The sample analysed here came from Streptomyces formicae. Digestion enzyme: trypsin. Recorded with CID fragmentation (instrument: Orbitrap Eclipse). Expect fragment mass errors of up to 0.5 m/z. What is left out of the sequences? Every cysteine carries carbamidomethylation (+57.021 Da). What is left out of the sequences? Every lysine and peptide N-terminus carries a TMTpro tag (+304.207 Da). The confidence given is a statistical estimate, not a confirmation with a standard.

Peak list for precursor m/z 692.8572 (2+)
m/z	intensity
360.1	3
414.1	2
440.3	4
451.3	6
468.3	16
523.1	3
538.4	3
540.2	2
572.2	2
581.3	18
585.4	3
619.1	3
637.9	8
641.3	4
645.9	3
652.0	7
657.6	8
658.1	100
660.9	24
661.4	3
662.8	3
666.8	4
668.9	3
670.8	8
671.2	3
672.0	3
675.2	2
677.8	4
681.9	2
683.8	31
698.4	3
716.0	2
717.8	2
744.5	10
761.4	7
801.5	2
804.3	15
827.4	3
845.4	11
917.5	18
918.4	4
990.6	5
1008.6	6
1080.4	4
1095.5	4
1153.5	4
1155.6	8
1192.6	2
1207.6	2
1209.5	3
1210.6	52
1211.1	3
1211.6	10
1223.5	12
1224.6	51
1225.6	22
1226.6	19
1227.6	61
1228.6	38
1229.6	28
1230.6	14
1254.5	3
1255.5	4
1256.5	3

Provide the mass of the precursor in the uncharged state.
1383.700 Da, calculated as (m/z − 1.00728) × 2.

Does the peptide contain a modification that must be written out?
No modification to report.

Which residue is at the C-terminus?
R = arginine.

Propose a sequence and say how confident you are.
YIYTYSDR
Chance of being right: 99%

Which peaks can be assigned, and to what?
mz,ion
360.1,y3-NH3
440.3,a1
468.3,b1
523.1,y4-NH3
540.2,y4
581.3,b2
641.3,y5
683.8,parent-H2O^2
744.5,b3
804.3,y6
827.4,b4-H2O
845.4,b4
917.5,y7
918.4,y7 M+1
990.6,b5-H2O
1008.6,b5
1095.5,b6
1192.6,b7-H2O
1210.6,b7

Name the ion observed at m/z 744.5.
The ion b3 accounts for m/z 744.5: the first 3 residues (YIY), charge 1+.

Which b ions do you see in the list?
b1, b2, b3, b4, b5, b6 and b7.